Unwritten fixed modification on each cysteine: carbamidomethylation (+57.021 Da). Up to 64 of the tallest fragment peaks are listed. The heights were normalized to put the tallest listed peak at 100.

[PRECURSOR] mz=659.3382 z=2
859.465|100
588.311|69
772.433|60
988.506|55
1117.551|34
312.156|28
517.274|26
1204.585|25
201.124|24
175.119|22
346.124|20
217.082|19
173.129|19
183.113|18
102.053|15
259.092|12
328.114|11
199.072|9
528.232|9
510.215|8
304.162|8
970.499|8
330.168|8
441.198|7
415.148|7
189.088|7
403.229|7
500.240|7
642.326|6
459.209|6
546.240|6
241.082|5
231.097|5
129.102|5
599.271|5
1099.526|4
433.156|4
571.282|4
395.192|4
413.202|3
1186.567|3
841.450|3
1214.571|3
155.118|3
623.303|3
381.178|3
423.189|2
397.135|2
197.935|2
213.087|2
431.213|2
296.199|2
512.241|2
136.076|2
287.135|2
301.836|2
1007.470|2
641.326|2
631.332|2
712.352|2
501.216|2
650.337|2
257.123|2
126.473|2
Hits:
1. LSEESLAANVER, probability 0.99
Modified residues: none
Mass error: +3.5 ppm
Matched intensity: 88%
Bond coverage: 10 of 11
Protein's organism: Sordaria macrospora
Peptide ends: one end was not made by the enzyme
Stretches of unproven order: L6-A7
Fragment matches:
173.129  a2
175.119  y1
183.113  b2-H2O
189.088  internal SE-CO
199.072  internal SE-H2O
201.124  b2
217.082  internal SE
231.097  internal EE-CO
241.082  internal EE-H2O
257.123  internal AAN
259.092  internal EE
287.135  y2-NH3
304.162  y2
312.156  b3-H2O
328.114  internal SEE-H2O
330.168  b3
346.124  internal SEE
403.229  y3
431.213  a4
433.156  internal SEES
441.198  b4-H2O
459.209  b4
517.274  y4
528.232  b5-H2O
546.240  b5
571.282  y5-NH3
588.311  y5
642.326  y6-NH3
650.337  precursor-H2O^2
712.352  b7-H2O
772.433  y7
841.450  y8-H2O
859.465  y8
970.499  y9-H2O
988.506  y9
1117.551  y10
1186.567  y11-H2O
1204.585  y11

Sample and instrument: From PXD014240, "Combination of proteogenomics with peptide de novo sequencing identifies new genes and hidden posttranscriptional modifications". The material is from Sordaria macrospora. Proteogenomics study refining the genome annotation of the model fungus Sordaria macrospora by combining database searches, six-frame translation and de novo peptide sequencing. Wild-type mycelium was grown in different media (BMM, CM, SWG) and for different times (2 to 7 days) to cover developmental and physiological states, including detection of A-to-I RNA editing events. The sample: strain: R19027 (wild type); genotype: wild type; genome: PRJNA391581; material: mycelium; time: 7 days; medium: BMM liquid medium; method: trypsin digestion, pH 8. Protein cleavage by trypsin.